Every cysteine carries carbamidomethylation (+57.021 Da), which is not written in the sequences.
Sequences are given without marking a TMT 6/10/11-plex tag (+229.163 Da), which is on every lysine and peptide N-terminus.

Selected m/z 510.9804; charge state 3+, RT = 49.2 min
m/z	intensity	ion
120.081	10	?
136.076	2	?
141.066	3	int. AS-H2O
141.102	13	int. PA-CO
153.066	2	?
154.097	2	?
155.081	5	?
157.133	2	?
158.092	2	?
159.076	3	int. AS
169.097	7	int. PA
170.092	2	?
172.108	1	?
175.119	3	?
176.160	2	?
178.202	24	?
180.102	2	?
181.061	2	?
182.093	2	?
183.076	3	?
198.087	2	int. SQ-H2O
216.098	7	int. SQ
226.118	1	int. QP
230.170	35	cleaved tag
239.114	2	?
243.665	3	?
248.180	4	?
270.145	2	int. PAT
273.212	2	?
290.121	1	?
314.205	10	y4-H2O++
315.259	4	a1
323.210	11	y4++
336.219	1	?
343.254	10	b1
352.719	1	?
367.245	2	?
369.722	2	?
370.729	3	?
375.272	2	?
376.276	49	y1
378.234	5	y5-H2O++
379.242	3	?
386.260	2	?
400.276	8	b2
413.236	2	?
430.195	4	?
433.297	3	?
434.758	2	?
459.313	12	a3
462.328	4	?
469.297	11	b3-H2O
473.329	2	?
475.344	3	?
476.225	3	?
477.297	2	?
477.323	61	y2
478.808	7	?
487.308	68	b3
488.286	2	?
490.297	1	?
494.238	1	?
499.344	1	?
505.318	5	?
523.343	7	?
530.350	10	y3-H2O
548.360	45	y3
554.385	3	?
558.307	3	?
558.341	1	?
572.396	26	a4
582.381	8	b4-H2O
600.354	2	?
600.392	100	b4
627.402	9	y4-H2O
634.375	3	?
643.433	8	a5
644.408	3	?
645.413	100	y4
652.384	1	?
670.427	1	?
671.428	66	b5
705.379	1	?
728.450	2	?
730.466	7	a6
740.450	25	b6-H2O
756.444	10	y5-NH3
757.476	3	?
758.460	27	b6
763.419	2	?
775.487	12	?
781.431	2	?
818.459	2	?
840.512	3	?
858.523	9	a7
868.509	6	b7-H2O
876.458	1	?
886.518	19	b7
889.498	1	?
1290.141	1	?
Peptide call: LGSLASQPATK, probability 0.99
Molecular formula: C62[13C]8H121N15[15N]2O20; Mass error: +0.7 ppm; Matched intensity: 81%; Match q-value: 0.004; Taxon: Mus musculus; Peptide ends: one end was not made by the enzyme

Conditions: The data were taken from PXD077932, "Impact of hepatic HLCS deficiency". Sample organism: Mus musculus. Proteins were proteolysed with trypsin. Instrument: Orbitrap Fusion Lumos, HCD.